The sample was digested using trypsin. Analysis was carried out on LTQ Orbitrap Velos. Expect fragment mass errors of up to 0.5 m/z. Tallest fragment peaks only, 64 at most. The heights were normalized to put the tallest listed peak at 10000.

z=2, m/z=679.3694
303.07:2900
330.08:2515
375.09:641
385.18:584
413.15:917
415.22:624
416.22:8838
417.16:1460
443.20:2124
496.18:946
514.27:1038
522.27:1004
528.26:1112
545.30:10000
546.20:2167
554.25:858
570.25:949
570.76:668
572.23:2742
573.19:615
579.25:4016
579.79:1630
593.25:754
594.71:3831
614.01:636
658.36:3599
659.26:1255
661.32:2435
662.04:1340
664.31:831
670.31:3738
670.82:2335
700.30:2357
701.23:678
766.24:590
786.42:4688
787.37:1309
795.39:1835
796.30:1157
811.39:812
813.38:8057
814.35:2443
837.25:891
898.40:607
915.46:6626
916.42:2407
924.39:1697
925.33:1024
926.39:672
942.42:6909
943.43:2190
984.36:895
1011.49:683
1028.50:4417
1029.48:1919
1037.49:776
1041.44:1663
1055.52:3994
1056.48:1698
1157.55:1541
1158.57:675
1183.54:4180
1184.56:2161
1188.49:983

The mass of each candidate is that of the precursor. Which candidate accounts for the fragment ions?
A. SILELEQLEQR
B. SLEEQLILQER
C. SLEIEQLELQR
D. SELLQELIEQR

Final answer: C, SLEIEQLELQR. The b and y ion matches total 11 for A, 10 for B, 17 for C and 13 for D.

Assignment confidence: almost certain
Peak identities:
| m/z | ion |
|---|---|
| 303.07 | y2 |
| 330.08 | b3 |
| 415.22 | a4 |
| 416.22 | y3 |
| 417.16 | y3 isotope |
| 443.20 | b4 |
| 528.26 | y4-NH3 |
| 545.30 | y4 |
| 546.20 | y4 isotope |
| 554.25 | b5-H2O |
| 572.23 | b5 |
| 573.19 | b5 isotope |
| 579.25 | y9++ |
| 658.36 | y5 |
| 659.26 | y5 isotope |
| 670.31 | precursor-H2O++ |
| 700.30 | b6 |
| 701.23 | b6 isotope |
| 786.42 | y6 |
| 787.37 | y6 isotope |
| 795.39 | b7-H2O |
| 796.30 | b7-H2O isotope |
| 813.38 | b7 |
| 814.35 | b7 isotope |
| 898.40 | y7-NH3 |
| 915.46 | y7 |
| 916.42 | y7 isotope |
| 924.39 | b8-H2O |
| 925.33 | b8-H2O isotope |
| 942.42 | b8 |
| 943.43 | b8 isotope |
| 1011.49 | y8-NH3 |
| 1028.50 | y8 |
| 1029.48 | y8 isotope |
| 1037.49 | b9-H2O |
| 1055.52 | b9 |
| 1056.48 | b9 isotope |
| 1157.55 | y9 |
| 1158.57 | y9 isotope |
| 1183.54 | b10 |
| 1184.56 | b10 isotope |